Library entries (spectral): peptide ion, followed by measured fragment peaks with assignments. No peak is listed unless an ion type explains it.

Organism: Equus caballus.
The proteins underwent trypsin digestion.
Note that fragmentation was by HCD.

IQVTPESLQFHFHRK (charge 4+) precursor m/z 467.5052
147.113 7 y1+
173.128 43 internal-VT-CO
183.113 14 internal-VT-H2O
199.108 19 internal-TP
200.140 7 internal-QV-CO
201.124 32 internal-VT
225.123 18 b2-NH3+
227.103 22 internal-PE
228.133 4 internal-QV
242.150 100 b2+
257.140 12 internal-FH-CO
285.134 14 internal-FH
286.187 8 y2-NH3+
303.214 18 y2+
311.173 13 internal-QVT-H2O
329.182 17 internal-QVT
341.219 29 b3+
362.703 15 y5++
423.245 11 y3-NH3+
424.256 14 b4-H2O+
427.219 7 internal-VTPE
436.234 11 y6++
440.273 27 y3+
442.268 32 b4+
491.758 23 y7-NH3++
500.268 10 y7++
539.310 8 b5+
556.811 8 y8++
570.316 7 y4-NH3+
587.342 49 y4+
591.810 9 y9-NH3++
600.327 33 y9++
655.839 16 y10-H2O++
664.845 7 y10++
704.362 6 y11-H2O++
707.376 8 y5-NH3+
724.404 44 y5+
871.466 35 y6+
999.530 14 y7+
Probability correct: 0.99

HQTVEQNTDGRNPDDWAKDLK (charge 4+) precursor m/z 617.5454
147.113 58 y1+
159.092 51 W immonium
173.129 24 internal-TV-CO
200.140 13 internal-AK
201.124 14 internal-TV
212.103 10 internal-NP
213.088 10 internal-PD
242.187 11 y2-H2O+
244.130 10 internal-KD
248.114 11 b2-H2O+
249.098 41 b2-NH3+
260.197 100 y2+
266.125 69 b2+
349.162 11 b3-H2O+
367.173 28 b3+
375.224 24 y3+
448.232 23 b4-H2O+
466.242 39 b4+
501.247 12 internal-DWAK
503.322 18 y4+
574.357 23 y5+
595.285 45 b5+
707.859 12 y12++
723.343 22 b6+
760.443 16 y6+
765.365 20 y13++
796.863 9 b14++
815.897 11 y14++
864.397 13 y15-NH3++
872.916 10 y15++
875.461 13 y7+
Probability correct: 0.99

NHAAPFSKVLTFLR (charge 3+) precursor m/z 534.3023
141.102 5 internal-AP-CO
158.092 13 y1-NH3+
169.097 6 internal-AP
175.119 49 y1+
185.165 11 internal-VL-CO
187.144 10 internal-LT-CO
197.128 6 internal-LT-H2O
198.123 10 internal-SK-H2O
209.103 6 internal-HA
213.160 3 internal-VL
215.139 6 internal-LT
216.134 26 internal-SK
217.133 17 internal-PF-CO
221.128 6 internal-TF-CO
224.114 3 a2+
235.082 48 b2-NH3+
240.134 5 internal-AAP
245.129 11 internal-PF
249.122 7 internal-TF
252.109 66 b2+
271.176 12 y2-NH3+
288.202 6 y2+
305.135 6 b3-H2O+
306.119 17 b3-NH3+
323.146 37 b3+
377.155 16 b4-NH3+
394.183 45 b4+
418.245 7 y3-NH3+
435.272 13 y3+
491.235 5 b5+
519.292 6 y4-NH3+
536.319 52 y4+
595.360 5 y10-H2O++
604.363 9 y10++
631.390 8 y5-H2O+
638.304 7 b6+
649.403 100 y5+
725.340 7 b7+
748.471 72 y6+
876.564 13 y7+
963.603 25 y8+
1110.661 7 y9+
Probability correct: 0.99

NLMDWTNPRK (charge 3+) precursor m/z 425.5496
147.113 21 y1+
159.092 98 W immonium
200.139 98 a2+
200.637 11 y3++
212.103 10 internal-NP
228.135 16 b2+
247.075 15 internal-MD
254.161 22 internal-PR
274.119 31 internal-DW-CO
302.114 14 internal-DW
383.241 37 y3-NH3+
392.708 13 y6-NH3++
400.267 100 y3+
401.221 15 y6++
458.735 20 y7++
497.284 23 y4-NH3+
514.310 44 y4+
524.252 14 y8++
598.331 11 y5-NH3+
615.358 94 y5+
801.438 45 y6+
916.461 43 y7+
Probability correct: 0.99